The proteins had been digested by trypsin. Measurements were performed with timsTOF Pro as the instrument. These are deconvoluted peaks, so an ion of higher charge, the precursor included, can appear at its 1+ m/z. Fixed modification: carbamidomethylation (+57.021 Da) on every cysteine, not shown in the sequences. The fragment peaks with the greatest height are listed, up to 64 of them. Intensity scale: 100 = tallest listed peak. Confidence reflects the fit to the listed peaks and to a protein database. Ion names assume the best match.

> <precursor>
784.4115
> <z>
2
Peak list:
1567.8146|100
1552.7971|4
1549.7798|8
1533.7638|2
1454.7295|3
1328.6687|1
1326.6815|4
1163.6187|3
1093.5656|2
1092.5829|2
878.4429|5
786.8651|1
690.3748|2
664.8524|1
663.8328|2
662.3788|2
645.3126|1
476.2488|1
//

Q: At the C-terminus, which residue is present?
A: Residue: lysine (K).

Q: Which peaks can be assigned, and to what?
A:
- 662.38: y6+
- 878.44: y8+ +TD
- 1092.58: y9+ +K[+86.0368]
- 1163.62: y10+ +A
- 1326.68: y11+ +Y
- 663.83: y11++
- 1454.73: y12+ +Q
- 476.25: b4+
- 690.37: b5+ +K[+86.0368]
- 1567.81: parent+

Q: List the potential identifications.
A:
1. IQYAK[+86.0368]TDSDIISK 0.90

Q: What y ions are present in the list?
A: y6, y8, y9, y10, y11 and y12.

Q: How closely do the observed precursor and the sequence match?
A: With a calculated m/z of 784.4143, the error comes to -3.6 ppm.

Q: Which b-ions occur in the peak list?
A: b4 and b5.

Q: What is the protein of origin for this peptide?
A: U2 small nuclear ribonucleoprotein B'' (Snrpb2, Q9CQI7), residues 81 to 93.